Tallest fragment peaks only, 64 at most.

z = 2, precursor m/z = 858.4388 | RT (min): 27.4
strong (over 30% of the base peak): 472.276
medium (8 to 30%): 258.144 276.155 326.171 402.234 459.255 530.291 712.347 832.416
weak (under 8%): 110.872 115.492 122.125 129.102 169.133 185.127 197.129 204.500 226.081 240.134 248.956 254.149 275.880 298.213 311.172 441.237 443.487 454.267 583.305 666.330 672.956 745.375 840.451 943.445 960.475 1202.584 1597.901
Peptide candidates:
#1 LALSQNQQSSGAAGPTGK isolated at M+1 [very likely]
PTMs: none | Molecular formula: C70H119N23O27 | Calculated monoisotopic mass: 1713.8646 Da | Explained intensity: 24% | Bonds covered: 9 of 17 | Source protein: Luc7-like protein 3 (LUC7L3, O95232) | Observed mass: 1714.863 Da (M+1 peak) | Stretches of unproven order: L1-A2, S4-Q5, N6-Q7, S10-A12, P15-K18
Fragment ions: y1-H2O 129.102, b2 185.127, b3 298.213, y4 402.234, y5 459.255, y6 530.291, y9 745.375, y10 832.416, y11-NH3 943.445, y11 960.475, y13 1202.584

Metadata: The sample was sourced from Homo sapiens. The protein sample was treated with trypsin for digestion. Fragmentation | HCD.